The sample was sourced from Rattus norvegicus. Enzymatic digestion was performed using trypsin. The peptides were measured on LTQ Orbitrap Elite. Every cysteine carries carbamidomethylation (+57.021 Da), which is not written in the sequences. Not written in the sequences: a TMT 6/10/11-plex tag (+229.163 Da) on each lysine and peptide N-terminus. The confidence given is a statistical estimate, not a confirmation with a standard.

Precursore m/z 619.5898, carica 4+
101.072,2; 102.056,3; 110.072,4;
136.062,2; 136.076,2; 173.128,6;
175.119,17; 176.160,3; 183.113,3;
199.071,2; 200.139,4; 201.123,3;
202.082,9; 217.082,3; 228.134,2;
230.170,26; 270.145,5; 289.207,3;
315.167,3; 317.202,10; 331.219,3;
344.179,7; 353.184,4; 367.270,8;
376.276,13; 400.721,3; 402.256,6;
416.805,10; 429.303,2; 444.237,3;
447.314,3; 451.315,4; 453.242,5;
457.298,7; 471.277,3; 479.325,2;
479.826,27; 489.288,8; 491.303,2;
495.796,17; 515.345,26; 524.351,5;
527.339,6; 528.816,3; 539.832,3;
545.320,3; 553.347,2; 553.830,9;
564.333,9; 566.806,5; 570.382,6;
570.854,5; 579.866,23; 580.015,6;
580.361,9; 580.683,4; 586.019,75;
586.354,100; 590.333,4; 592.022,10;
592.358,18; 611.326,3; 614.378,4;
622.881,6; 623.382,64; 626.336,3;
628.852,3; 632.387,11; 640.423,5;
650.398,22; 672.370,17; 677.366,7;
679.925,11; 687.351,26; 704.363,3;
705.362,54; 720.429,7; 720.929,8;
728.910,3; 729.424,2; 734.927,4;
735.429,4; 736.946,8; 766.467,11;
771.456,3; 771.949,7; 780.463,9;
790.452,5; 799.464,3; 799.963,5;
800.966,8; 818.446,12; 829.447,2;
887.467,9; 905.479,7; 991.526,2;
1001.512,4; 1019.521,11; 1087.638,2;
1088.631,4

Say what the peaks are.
{"376.276": "y_1", "367.270": "y_2^2+", "416.805": "y_3^2+", "528.816": "y_5^2+", "564.333": "y_6^2+", "628.852": "y_7^2+", "672.370": "y_8^2+", "728.910": "y_9^2+", "829.447": "y_11^2+", "331.219": "b_1", "402.256": "b_2", "489.288": "b_3", "705.362": "b_5", "818.446": "b_6", "905.479": "b_7", "1019.521": "b_8", "451.315": "y_4-H3PO4^2+", "491.303": "y_4-H2O^2+", "479.826": "y_5-H3PO4^2+", "515.345": "y_6-H3PO4^2+", "579.866": "y_7-H3PO4^2+", "623.382": "y_8-H3PO4^2+", "679.925": "y_9-H3PO4^2+", "736.946": "y_10-H3PO4^2+", "780.463": "y_11-H3PO4^2+", "471.277": "b_3-H2O", "687.351": "b_5-H2O", "887.467": "b_7-H2O", "1001.512": "b_8-H2O", "677.366": "a_5", "790.452": "a_6", "991.526": "a_8", "315.167": "internal ISN", "102.056": "E immonium", "230.170": "intact tag"}

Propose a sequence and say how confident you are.
TASESISNLSEAGS[+79.9663]VKK, 99%

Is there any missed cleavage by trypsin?
After K16; 1 in total.